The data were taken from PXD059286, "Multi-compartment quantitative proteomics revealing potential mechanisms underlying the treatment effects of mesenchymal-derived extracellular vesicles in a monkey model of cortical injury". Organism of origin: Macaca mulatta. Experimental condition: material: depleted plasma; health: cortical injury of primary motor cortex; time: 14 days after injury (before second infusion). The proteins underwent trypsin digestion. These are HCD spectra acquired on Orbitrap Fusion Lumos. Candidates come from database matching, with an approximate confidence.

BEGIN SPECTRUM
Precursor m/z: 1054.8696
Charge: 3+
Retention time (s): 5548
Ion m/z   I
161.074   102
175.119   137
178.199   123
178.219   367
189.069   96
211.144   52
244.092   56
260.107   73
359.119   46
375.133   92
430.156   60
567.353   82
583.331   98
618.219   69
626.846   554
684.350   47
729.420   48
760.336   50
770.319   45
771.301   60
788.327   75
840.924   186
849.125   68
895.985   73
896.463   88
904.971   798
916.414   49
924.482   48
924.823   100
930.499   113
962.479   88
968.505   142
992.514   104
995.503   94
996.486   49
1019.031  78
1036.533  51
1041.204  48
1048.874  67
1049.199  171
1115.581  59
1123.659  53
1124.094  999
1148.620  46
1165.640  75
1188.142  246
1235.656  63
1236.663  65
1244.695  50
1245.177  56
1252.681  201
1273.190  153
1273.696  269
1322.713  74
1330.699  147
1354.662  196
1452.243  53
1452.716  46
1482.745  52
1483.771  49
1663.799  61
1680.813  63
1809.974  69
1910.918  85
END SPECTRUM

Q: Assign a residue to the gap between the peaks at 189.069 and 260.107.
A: The separation is 71.038, consistent with alanine (A) at residue mass 71.037.

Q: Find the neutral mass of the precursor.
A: With 1.00728 as the proton mass, (m/z − 1.00728) × 3 = 3161.587 Da.

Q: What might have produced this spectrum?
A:
- GMADQDGLKPIIDKPSEDSPPLEMLGPRR, probability 0.99

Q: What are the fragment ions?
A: a2 = 161.074, y1 = 175.119, b2 = 189.069, internal-PI = 211.144, internal-DQ = 244.092, b3 = 260.107, internal-DQD = 359.119, b4 = 375.133, internal-ADQD = 430.156, internal-PIIDK = 567.353, y10(2+) = 583.331, b6 = 618.219, y11(2+) = 626.846, y12(2+) = 684.350, y6 = 729.420, b8-18 = 770.319, b8-17 = 771.301, b8 = 788.327, y15(2+) = 840.924, y16-17(2+) = 896.463, y16(2+) = 904.971, b9 = 916.414, y17(2+) = 962.479, y26(3+) = 968.505, y18(2+) = 1019.031, precursor-18(3+) = 1048.874, precursor-17(3+) = 1049.199, y20-17(2+) = 1115.581, y20(2+) = 1124.094, y10-17 = 1148.620, y10 = 1165.640, y21(2+) = 1188.142, y11-17 = 1235.656, y11-17 iso1 = 1236.663, y22(2+) = 1244.695, y11 = 1252.681, y23(2+) = 1273.190, y23(2+) iso1 = 1273.696, y24(2+) = 1330.699, b13 = 1354.662, y26(2+) = 1452.243, b14 = 1482.745, y15-17 = 1663.799, y15 = 1680.813, b18 = 1910.918